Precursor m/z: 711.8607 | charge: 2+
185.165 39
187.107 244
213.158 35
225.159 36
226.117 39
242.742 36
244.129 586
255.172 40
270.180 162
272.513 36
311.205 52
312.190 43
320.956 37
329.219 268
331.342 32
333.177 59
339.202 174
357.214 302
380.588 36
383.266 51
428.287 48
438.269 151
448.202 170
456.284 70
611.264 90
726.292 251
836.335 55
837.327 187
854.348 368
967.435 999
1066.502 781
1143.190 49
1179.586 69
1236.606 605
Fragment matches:
  185.165 int(LV-CO)
  187.107 b(2)
  213.158 int(LV)
  226.117 b(3)-H2O
  244.129 b(3)
  270.180 int(VGL)
  329.219 a(4)
  333.177 y(3)
  339.202 b(4)-H2O
  357.214 b(4)
  383.266 int(GLVI)
  428.287 a(5)
  438.269 b(5)-H2O
  448.202 y(4)
  456.284 b(5)
  611.264 y(5)
  726.292 y(6)
  836.335 y(7)-H2O
  837.327 y(7)-NH3
  854.348 y(7)
  967.435 y(8)
  1066.502 y(9)
  1179.586 y(10)
  1236.606 y(11)
Top hit: SVGLVIQDYDADK
Certainty: secure
Runners-up: n/a
Precursor mass error: +2.1 ppm; Intensity explained: 94%; Backbone bonds with an ion: 9 of 12; Observed mass: 1421.707 Da; Residues the ladder does not order: S1-V2, A11-K13

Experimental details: organism=Homo sapiens. Conditions of this sample: material: cell lysate tryptic digest; method: 1D RP UHPLC-MS/MS, 480 min gradient. Fragmentation = HCD.